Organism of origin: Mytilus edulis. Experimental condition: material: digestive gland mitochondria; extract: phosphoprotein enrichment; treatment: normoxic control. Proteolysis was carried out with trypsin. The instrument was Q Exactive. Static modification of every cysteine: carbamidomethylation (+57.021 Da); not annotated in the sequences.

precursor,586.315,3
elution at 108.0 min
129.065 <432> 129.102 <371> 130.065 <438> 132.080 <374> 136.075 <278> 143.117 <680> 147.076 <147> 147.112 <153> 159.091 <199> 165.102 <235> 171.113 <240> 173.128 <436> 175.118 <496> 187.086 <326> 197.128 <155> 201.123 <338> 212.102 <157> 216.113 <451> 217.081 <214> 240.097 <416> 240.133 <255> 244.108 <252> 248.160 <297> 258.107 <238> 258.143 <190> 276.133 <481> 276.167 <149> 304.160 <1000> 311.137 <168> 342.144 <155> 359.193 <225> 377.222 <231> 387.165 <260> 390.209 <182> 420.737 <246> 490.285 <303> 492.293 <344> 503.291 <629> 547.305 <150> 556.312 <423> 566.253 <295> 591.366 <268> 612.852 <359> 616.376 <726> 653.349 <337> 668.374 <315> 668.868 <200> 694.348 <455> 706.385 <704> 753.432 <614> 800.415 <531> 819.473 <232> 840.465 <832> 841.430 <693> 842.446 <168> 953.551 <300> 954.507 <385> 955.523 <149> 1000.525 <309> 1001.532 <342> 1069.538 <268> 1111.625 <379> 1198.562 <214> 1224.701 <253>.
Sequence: EQFQLGTLSHILNTR - secure
Mods: none; Formula: C77H125N23O24; Theoretical neutral mass: 1755.9268 Da; Backbone bonds with an ion: 11 of 14; Precursor neutral mass: 1755.923 Da
Fragment matches: y1 175.118, b2-H2O 240.097, b2 258.107, y2 276.167, int(GTLS) 359.193, y6²⁺ 377.222, b3-H2O 387.165, y3 390.209, y7²⁺ 420.737, y4 503.291, y10-H2O²⁺ 547.305, y10²⁺ 556.312, y11²⁺ 612.852, y5 616.376, y12-NH3²⁺ 668.374, y6 753.432, y7 840.465, y8 953.551, y10 1111.625, y11 1224.701
Probable co-eluting peptide: GLSLFYLETK, charge 2, m/z 585.82; its peaks: y1 147.112, b2 171.113, y2 248.160, b3 258.143, y4 490.285, y5 653.349, y6 800.415, y8 1000.525